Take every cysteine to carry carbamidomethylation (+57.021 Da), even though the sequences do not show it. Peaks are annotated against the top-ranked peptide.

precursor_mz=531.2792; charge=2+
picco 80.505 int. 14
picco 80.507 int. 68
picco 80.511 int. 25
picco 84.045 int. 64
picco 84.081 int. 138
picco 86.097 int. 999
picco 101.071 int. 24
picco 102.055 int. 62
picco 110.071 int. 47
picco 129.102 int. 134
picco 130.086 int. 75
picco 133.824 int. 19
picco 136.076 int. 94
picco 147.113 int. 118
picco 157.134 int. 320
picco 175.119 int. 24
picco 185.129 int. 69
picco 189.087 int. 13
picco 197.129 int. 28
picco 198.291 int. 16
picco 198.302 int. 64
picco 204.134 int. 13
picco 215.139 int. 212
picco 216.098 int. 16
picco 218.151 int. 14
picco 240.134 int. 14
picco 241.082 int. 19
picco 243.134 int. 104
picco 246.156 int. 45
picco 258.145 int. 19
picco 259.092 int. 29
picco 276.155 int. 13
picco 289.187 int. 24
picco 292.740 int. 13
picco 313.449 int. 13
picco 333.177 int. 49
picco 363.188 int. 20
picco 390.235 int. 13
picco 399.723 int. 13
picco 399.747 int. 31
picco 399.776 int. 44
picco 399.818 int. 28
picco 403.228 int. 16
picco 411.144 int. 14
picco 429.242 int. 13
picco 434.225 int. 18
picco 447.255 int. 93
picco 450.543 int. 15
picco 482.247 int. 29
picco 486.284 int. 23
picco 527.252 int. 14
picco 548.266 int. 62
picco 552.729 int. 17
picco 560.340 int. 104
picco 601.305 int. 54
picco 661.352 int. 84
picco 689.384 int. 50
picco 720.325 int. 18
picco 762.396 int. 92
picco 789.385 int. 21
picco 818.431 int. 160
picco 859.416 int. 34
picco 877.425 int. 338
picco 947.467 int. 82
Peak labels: 147.113 -> y(1) +K, 276.155 -> y(2) +E, 333.177 -> y(3) +G, 434.225 -> y(4) +T, 548.266 -> y(5) +N, 661.352 -> y(6) +L, 762.396 -> y(7) +T, 877.425 -> y(8) +D, 185.129 -> b(2) +AL, 129.102 -> y(1)-H2O, 130.086 -> y(1)-NH3, 258.145 -> y(2)-H2O, 859.416 -> y(8)-H2O, 157.134 -> a(2), 197.129 -> internal TL-H2O, 215.139 -> internal TL, 216.098 -> internal NT, 84.045 -> immonium E-H2O, 84.081 -> immonium K-NH3, 86.097 -> immonium L/I, 102.055 -> immonium E
Putative peptide: ALDTLNTGEK (confidence 99%)
Modifications: none
Formula: C44H76N12O18
Monoisotopic mass: 1060.5401 Da
Error: +3.6 ppm
Share of listed intensity explained: 65%
Bond coverage: 8 of 9
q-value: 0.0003
Neutral mass: 1060.544 Da
Stretches of unproven order: A1-L2

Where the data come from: Source species: Schistosoma mansoni. Recorded for this sample: material: esophageal fragment; time: adult, 45 days after mouse infection. The enzyme used for digestion was trypsin.